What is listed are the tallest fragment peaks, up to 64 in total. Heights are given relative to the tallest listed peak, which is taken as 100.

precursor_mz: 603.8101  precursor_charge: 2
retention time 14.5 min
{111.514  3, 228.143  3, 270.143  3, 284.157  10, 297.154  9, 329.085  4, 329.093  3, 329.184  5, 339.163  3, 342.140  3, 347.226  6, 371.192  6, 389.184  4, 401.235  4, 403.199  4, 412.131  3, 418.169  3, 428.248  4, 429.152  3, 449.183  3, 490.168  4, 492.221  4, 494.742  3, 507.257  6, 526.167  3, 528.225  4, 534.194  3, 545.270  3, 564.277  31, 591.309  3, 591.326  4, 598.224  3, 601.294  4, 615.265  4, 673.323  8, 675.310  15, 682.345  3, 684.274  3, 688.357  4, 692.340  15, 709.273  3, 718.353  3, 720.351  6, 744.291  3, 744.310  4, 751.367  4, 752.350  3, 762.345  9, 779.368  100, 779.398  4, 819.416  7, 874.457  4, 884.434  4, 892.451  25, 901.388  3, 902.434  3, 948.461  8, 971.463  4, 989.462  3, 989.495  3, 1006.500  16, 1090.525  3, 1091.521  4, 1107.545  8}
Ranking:
1. VTNLSQGC(cam)TVK (prob. 0.99)
Elemental formula: C49H87N15O18S | Calculated monoisotopic mass: 1205.6074 Da | Mass error: -1.5 ppm | Explained intensity: 58% | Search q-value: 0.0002 | Source protein: Small serum protein 2 isoform X1 (LOC113039697, A0A6P6J1R2) | Location: 94-104 | Observed mass: 1205.606 Da | Order taken from the database: T9-K11
Explained peaks: b3-H2O (297.154) | y3 (347.226) | b4 (428.248) | y9-H2O++ (494.742) | y4 (507.257) | y10-H2O++ (545.270) | y5 (564.277) | y6-NH3 (675.310) | b7-H2O (682.345) | y6 (692.340) | y7-NH3 (762.345) | y7 (779.368) | y8 (892.451) | y9-NH3 (989.462) | y9 (1006.500) | y10-NH3 (1090.525) | y10 (1107.545)
Another precursor seems to contribute: MKEVEESISR, 2+, precursor 604.30. Ions: b3 (389.184) | y5 (591.309) | y6 (720.351) | y7 (819.416) | y8 (948.461)

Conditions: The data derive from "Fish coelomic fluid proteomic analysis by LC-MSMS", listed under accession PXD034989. Protease: trypsin. The instrument used was timsTOF Pro.